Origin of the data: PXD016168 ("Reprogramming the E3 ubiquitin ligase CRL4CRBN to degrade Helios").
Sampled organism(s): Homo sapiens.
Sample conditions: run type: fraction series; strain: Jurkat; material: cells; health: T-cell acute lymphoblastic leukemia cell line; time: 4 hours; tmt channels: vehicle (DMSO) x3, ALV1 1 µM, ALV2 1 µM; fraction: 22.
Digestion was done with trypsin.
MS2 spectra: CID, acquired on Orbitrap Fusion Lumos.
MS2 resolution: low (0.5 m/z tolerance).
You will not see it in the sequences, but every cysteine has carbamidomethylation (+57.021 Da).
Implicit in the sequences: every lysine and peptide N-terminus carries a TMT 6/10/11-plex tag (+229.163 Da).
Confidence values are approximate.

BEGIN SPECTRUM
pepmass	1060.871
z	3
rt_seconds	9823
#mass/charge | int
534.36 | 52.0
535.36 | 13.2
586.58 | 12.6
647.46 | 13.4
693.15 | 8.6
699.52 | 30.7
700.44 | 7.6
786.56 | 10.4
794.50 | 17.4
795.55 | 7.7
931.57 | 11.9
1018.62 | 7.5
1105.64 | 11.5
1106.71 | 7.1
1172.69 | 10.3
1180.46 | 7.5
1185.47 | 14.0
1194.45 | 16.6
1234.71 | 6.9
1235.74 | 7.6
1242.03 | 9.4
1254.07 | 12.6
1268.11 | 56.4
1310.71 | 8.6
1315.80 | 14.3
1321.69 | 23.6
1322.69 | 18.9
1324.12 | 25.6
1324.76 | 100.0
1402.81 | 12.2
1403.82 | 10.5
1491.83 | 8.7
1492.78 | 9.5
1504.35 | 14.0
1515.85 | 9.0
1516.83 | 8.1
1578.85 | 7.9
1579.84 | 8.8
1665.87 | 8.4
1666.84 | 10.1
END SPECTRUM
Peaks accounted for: 1268.11 = b22^2, 534.36 = y4, 699.52 = b4, 1324.12 = b23^2, 1321.69 = y11, 1322.69 = y11+i, 794.50 = y6, 1194.45 = b21^2, 647.46 = y5, 535.36 = y4+i, 1402.81 = b11, 931.57 = y7, 1105.64 = y9, 1403.82 = b11+i, 786.56 = b5, 1172.69 = b9, 1666.84 = y15+i, 1492.78 = y13+i, 1242.03 = y23^2, 1515.85 = b12, 1579.84 = y14+i, 1491.83 = y13, 1665.87 = y15, 1516.83 = b12+i, 1578.85 = y14, 795.55 = y6+i, 700.44 = b4+i, 1018.62 = y8, 1106.71 = y9+i, 1234.71 = y10
Interpretation: ENLISGSNQTELSSGISESSHFIPYVR - 99%
Modifications: only the fixed ones
Molecular formula: C135[13C]4H219N36[15N]O48
Cleavages seen: 15 of 26
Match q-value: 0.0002
Protein match: Coiled-coil domain-containing protein 66 (CCDC66, A2RUB6)